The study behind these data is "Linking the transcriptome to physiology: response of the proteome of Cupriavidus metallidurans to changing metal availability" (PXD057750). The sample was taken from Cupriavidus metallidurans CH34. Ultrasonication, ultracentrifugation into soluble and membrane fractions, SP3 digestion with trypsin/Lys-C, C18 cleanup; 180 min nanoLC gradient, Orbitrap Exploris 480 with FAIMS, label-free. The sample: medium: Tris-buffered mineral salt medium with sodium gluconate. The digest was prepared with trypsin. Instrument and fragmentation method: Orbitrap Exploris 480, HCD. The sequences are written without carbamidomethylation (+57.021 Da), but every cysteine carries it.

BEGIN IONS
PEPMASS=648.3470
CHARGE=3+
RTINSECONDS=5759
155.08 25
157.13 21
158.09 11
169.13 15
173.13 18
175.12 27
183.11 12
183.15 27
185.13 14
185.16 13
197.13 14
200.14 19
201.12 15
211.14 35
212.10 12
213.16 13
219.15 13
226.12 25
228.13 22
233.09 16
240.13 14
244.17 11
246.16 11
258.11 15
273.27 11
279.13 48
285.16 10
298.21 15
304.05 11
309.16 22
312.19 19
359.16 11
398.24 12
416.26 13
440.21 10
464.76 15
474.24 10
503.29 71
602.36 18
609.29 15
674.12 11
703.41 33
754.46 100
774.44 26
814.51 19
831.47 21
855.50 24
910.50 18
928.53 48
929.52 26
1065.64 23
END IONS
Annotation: 175.12 = y1; 246.16 = y2; 416.26 = y4; 503.29 = y5; 602.36 = y6; 703.41 = y7; 774.44 = y8; 831.47 = y9; 928.53 = y10; 464.76 = y10²⁺; 185.13 = b2; 298.21 = b3; 158.09 = y1-NH3; 910.50 = y10-H2O; 157.13 = a2; 226.12 = PGA internal
Ranked matches: {"LAIVQETMEPGATVSAVAR": "99%"}
Modifications: none
Molecular formula: C83H143N23O28S
Theoretical neutral mass: 1942.0194 Da
Precursor mass error: -0.1 ppm
Explained intensity: 36%
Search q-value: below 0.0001
Source protein: Transposase IS1087B (tnpA, Q1LK92)
Protein positions: 31-49
Observed mass: 1942.019 Da